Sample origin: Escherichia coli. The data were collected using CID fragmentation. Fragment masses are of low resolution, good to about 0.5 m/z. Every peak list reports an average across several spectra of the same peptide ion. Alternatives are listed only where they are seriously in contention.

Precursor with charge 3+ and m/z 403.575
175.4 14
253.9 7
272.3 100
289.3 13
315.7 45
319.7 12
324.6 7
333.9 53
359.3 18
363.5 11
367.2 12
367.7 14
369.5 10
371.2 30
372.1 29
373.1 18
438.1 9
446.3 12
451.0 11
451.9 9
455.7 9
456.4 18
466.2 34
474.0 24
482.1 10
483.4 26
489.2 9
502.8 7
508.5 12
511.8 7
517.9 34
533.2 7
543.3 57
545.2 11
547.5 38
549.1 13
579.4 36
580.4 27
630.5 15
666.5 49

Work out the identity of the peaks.
446.3 → y4
543.3 → y5
272.3 → y5(2+)
630.5 → y6
315.7 → y6(2+)
367.2 → b3
466.2 → b4
579.4 → b5
666.5 → b6
333.9 → b6(2+)
517.9 → b10(2+)

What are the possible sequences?
RPLVLSPEAAR
Match confidence: 99%

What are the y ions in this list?
y4, y5 and y6.

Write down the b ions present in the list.
b3, b4, b5, b6 and b10.